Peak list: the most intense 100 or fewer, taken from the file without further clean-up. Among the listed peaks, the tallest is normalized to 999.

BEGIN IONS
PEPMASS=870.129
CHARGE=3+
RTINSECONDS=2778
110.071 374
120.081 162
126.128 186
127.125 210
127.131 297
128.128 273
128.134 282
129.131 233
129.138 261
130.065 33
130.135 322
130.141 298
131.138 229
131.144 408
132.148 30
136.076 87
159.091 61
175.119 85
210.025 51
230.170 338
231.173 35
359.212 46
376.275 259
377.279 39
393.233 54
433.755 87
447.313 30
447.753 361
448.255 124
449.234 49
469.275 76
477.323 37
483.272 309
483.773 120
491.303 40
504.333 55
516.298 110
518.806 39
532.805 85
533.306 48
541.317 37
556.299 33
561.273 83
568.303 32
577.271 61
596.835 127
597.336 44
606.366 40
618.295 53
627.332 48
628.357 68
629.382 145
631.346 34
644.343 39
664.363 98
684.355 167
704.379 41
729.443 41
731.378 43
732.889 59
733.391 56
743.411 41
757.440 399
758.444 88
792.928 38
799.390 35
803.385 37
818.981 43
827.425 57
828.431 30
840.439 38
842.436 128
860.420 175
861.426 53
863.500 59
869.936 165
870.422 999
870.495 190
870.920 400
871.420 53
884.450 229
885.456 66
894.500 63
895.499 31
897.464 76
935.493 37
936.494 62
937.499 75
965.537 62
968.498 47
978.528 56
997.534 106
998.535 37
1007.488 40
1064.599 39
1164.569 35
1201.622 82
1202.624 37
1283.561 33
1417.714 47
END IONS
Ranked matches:
* (+229.16)-SAQLQHAVQSQGFIGYC(+57.02)QK(+229.16) [confident, 99%]
PTMs: a TMT 6/10/11-plex tag on the N-terminus, carbamidomethylation on C17 and a TMT 6/10/11-plex tag on K19
Chemical formula: C109[13C]8H184N30[15N]2O33S
Calculated monoisotopic mass: 2607.3633 Da
Explained intensity: 63%
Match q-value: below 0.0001
Peak annotations:
110.071 → H immonium
120.081 → F immonium
126.128 → reporter
127.125 → reporter
127.131 → reporter
128.128 → reporter
128.134 → reporter
129.131 → reporter
129.138 → reporter
130.135 → reporter
130.141 → reporter
131.138 → reporter
131.144 → reporter
132.148 → reporter 13C
136.076 → Y immonium
230.170 → whole tag
231.173 → whole tag 13C
376.275 → y1
377.279 → y1 13C
447.753 → b6(2+)
448.255 → b6(2+) 13C
483.272 → b7(2+)
483.773 → b7(2+) 13C
504.333 → y2
516.298 → b3
532.805 → b8(2+)
533.306 → b8(2+) 13C
596.835 → b9(2+)
597.336 → b9(2+) 13C
629.382 → b4
631.346 → b10-H2O(2+)
664.363 → y3
704.379 → b11(2+)
729.443 → a5
732.889 → b12(2+)
733.391 → b12(2+) 13C
757.440 → b5
758.444 → b5 13C
827.425 → y4
828.431 → y4 13C
884.450 → y5
885.456 → y5 13C
894.500 → b6
895.499 → b6 13C
965.537 → b7
997.534 → y6
998.535 → y6 13C
1064.599 → b8
1201.622 → y8
1202.624 → y8 13C

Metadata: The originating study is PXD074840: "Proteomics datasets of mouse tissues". The sample originates from Mus musculus. Experimental condition: strain: C57BL/6N; sex: male and female mixed in TMT set. Protease for the digest: trypsin. Spectra were acquired by HCD fragmentation; the instrument was Orbitrap Exploris 240.